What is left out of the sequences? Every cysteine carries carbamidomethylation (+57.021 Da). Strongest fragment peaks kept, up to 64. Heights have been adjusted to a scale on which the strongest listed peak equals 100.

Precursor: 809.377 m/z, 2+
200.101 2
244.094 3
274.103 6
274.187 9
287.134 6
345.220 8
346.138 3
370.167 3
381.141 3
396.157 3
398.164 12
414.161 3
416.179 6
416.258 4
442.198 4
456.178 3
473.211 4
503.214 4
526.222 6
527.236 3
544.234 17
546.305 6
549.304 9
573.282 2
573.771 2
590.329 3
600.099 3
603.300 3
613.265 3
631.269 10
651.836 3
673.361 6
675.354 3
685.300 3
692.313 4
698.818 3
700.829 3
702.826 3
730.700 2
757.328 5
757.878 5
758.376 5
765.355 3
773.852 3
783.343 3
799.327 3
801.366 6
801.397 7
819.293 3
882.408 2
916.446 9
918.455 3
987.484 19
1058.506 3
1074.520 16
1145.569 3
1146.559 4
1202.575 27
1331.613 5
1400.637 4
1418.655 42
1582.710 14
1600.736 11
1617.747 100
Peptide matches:
1. AQSEGASANEQEAAVR	very high, 99%
Mods: none
Chemical formula: C63H104N22O28
Theoretical neutral mass: 1616.7390 Da
Explained intensity: 70%
Cleavages seen: 12 of 15
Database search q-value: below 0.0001
From protein: Tetratricopeptide repeat family protein (CCNA_00637, A0A0H3C7F7)
Location: 553-568
Protein's organism: Caulobacter vibrioides
Measured neutral mass: 1616.739 Da
Order not shown by the fragments: N9-E10, Q11-E12, V15-R16
What each peak is: 1617.75 is precursor+, 1418.66 is y14+, 1202.58 is y12+, 987.48 is y9+, 544.23 is b6+, 1074.52 is y10+, 398.16 is b4-H2O+, 631.27 is b7+, 916.45 is y8+, 274.19 is y2+, 345.22 is y3+, 416.18 is b4+, 274.10 is int. SEG, 526.22 is b6-H2O+, 287.13 is b3+, 673.36 is y6+, 1331.61 is y13+, 416.26 is y4+, 1400.64 is y14-H2O+, 1145.57 is y11+, 700.83 is y14-H2O++, 613.27 is b7-H2O+, 244.09 is int. NE, 765.36 is y15-NH3++, 456.18 is b5-NH3+, 773.85 is y15++, 799.33 is b9-NH3+, 573.28 is y11++, 200.10 is b2+

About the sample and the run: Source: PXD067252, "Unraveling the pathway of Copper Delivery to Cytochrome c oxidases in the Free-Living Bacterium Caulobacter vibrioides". Sample origin: Caulobacter vibrioides NA1000. Experimental condition: strain: NA1000; material: whole cells. The proteins were cleaved with trypsin. Spectrometer: timsTOF Pro.